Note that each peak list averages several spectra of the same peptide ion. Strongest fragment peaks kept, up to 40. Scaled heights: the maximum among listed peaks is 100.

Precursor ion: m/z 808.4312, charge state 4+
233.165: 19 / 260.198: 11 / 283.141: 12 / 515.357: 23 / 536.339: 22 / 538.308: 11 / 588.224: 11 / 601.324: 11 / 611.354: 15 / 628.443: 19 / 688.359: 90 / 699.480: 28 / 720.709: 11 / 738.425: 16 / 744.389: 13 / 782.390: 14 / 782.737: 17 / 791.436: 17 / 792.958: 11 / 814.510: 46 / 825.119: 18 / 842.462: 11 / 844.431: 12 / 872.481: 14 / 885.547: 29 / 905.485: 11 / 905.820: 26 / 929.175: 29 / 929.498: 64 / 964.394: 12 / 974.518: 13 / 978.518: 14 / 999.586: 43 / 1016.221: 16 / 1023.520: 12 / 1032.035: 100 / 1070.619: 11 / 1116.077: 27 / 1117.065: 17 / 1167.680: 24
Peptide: VLRDKLGFGIYNVHMGF[+0.9840]DPANADALAALLK
Confidence: very likely, 90%
Modifications: deamidation on F17 | Matched intensity: 36% | Cleavages seen: 12 of 29 | Protein: Exoribonuclease 2 (rnb, P30850) | Organism: Escherichia coli | Order not shown by the fragments: V1-V13, G16-D18, A26-L28, L29-K30
Peak annotations: 260.198 [y2] | 515.357 [y5] | 628.443 [y6] | 699.480 [y7] | 814.510 [y8] | 885.547 [y9] | 999.586 [y10] | 1070.619 [y11] | 1167.680 [y12] | 744.389 [y15 2+] | 738.425 [b13 2+] | 538.308 [b14 3+] | 872.481 [b15 2+] | 782.737 [b21 3+] | 1023.520 [b18-H2O 2+] | 283.141 [int. PAN]

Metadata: The sample derives from Escherichia coli. The spectra were recorded with HCD fragmentation.